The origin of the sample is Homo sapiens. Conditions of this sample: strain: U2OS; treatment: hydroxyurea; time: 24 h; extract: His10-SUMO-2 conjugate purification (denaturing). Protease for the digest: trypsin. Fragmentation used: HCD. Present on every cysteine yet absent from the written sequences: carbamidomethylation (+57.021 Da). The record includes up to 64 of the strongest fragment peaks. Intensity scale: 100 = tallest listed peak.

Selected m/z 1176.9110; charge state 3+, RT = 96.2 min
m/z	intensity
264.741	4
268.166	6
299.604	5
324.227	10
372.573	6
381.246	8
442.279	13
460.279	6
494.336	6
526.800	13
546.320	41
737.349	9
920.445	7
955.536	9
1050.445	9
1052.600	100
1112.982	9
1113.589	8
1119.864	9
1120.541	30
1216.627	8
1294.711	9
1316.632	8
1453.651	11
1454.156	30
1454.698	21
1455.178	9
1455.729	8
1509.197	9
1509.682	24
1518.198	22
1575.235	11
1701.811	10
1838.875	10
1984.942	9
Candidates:
1. VAPLIQCDYCPLLFHMDCLEPPLTAMPLGR with an M+1 precursor (90%)
Elemental formula: C157H247N39O43S5 | Monoisotopic mass: 3526.6944 Da | Intensity explained: 48% | Bond coverage: 10 of 29 | From protein: PHD finger protein 12 (PHF12, Q96QT6) | Order taken from the database: V1-A2, C7-L13, F14-C18, L19-E20, P22-M26, P27-R30
What each peak is: y10 = 1052.600; y24²⁺ iso1 = 1454.156; y10²⁺ = 526.800; y4 = 442.279; y24²⁺ = 1453.651; int. PLI = 324.227; y9 = 955.536; y25-NH3²⁺ = 1509.197; y12 = 1294.711; y28³⁺ = 1119.864; y17 = 1984.942; b4 = 381.246; b5 = 494.336; b3 = 268.166